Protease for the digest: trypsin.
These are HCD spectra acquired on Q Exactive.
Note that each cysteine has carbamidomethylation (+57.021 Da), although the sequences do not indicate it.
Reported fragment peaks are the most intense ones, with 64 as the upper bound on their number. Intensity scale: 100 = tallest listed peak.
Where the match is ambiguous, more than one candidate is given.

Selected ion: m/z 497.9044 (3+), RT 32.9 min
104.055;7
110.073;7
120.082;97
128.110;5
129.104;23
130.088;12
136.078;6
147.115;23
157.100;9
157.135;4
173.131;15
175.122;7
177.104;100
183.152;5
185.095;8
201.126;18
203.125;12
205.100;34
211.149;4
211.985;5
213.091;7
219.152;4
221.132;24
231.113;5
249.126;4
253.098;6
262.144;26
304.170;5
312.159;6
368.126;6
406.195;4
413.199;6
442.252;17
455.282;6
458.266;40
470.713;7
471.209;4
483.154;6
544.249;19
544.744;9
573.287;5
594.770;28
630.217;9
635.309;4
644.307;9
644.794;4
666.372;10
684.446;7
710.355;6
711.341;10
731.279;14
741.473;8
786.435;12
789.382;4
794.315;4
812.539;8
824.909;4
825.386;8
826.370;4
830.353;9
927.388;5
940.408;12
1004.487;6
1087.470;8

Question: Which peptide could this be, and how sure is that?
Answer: GFVTFDDHDPVDK (confidence 99%)

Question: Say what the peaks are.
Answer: immonium H (110.073) | immonium F (120.082) | y1-18 (129.104) | y1-17 (130.088) | y1 (147.115) | int. VT-28 (173.131) | a2 (177.104) | int. DP-28 (185.095) | int. VT (201.126) | b2 (205.100) | int. DP (213.091) | int. TF-28 (221.132) | int. TF (249.126) | int. DH (253.098) | y2 (262.144) | b3 (304.170) | int. DPV (312.159) | int. DDH (368.126) | y7^2+ (413.199) | y4 (458.266) | y8^2+ (470.713) | int. DDHD (483.154) | y9^2+ (544.249) | y10^2+ (594.770) | y11^2+ (644.307) | y6 (710.355) | y7 (825.386) | y8 (940.408)

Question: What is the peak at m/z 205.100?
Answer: Peak at m/z 205.100, assigned b2: the first 2 residues (GF), charge 1+.

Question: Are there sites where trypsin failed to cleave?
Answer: Count: 0.

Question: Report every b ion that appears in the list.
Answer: b2 and b3.

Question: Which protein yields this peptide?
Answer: Heterogeneous nuclear ribonucleoproteins A2/B1 (HNRNPA2B1, P22626), residues 156 to 168.